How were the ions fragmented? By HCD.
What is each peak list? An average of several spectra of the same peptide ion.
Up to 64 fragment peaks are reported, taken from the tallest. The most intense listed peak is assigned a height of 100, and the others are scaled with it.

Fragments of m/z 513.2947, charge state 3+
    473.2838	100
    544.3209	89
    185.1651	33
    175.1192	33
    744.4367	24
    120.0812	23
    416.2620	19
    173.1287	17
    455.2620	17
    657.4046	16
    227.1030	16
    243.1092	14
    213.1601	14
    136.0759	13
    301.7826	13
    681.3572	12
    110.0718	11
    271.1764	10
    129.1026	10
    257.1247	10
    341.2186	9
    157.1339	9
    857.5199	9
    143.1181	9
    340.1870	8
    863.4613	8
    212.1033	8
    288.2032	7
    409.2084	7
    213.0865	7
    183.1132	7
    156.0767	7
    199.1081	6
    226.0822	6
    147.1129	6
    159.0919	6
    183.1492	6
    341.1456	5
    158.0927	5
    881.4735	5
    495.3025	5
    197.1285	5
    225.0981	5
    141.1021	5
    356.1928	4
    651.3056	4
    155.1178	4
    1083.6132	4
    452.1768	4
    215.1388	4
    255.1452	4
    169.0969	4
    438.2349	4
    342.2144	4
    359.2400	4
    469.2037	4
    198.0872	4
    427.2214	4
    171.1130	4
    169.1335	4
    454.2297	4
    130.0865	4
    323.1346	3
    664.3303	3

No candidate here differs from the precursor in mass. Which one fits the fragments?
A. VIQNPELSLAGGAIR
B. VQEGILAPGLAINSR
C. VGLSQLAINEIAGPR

(A)
Matched b and y ion counts: 15 for A, 1 for B and 1 for C.

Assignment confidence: secure, 99%
Peak identities: 158.0927 y1-NH3, 175.1192 y1, 185.1651 a2, 199.1081 internal-PE-CO, 212.1033 internal-NP, 213.1601 b2, 227.1030 internal-PE, 243.1092 internal-QN, 257.1247 internal-AGGA, 271.1764 y2-NH3, 288.2032 y2, 323.1346 internal-NPE-H2O, 340.1870 internal-PEL, 341.1456 internal-NPE, 341.2186 b3, 342.2144 y3-NH3, 356.1928 internal-IQN, 359.2400 y3, 416.2620 y4, 427.2214 internal-PELS, 438.2349 b4-NH3, 454.2297 internal-NPEL, 455.2620 b4, 469.2037 internal-QNPE, 473.2838 y5, 544.3209 y6, 657.4046 y7, 664.3303 b6-NH3, 681.3572 b6, 744.4367 y8, 857.5199 y9, 863.4613 b8-H2O, 881.4735 b8, 1083.6132 y11